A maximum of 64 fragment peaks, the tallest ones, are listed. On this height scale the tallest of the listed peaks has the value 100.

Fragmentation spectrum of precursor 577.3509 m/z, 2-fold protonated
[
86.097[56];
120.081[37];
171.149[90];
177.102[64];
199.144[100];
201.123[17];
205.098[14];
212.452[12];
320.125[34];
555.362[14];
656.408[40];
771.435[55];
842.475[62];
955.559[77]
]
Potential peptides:
1. VVLADTGPLLR | confident
Formula: C52H92N14O15
Monoisotopic mass: 1152.6867 Da
Precursor error: +0.5 ppm
Intensity explained: 73%
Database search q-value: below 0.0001
Order taken from the database: G7-R11
Ions assigned: 86.097 -> immonium L/I; 171.149 -> a2; 199.144 -> b2; 555.362 -> y5; 656.408 -> y6; 771.435 -> y7; 842.475 -> y8; 955.559 -> y9

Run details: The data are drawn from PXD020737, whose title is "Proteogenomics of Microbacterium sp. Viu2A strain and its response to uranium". The sample analysed here came from Microbacterium sp. Sample conditions: strain: Viu2A. Enzyme: trypsin. The spectra were recorded on Q Exactive HF.